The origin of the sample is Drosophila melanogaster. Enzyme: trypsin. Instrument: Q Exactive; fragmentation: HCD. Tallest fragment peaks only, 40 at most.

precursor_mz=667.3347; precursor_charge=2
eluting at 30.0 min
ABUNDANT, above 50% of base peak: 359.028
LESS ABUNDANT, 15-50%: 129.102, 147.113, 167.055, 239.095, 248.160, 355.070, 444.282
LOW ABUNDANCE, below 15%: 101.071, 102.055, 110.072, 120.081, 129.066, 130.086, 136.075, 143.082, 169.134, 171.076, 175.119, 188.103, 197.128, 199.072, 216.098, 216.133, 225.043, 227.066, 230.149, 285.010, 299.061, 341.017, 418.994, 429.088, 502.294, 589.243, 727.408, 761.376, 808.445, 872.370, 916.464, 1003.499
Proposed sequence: EDSKEW(ox)VPVTK [uncertain, 40%]
Neutral mass: 1332.655 Da
Fragment annotation: 147.113 (y1 +K) | 248.160 (y2 +T) | 444.282 (y4 +PV) | 589.243 (b5) | 129.102 (y1-H2O) | 130.086 (y1-NH3) | 230.149 (y2-H2O) | 727.408 (y6-H2O) | 227.066 (b2-H2O) | 872.370 (b7-H2O) | 102.055 (a1)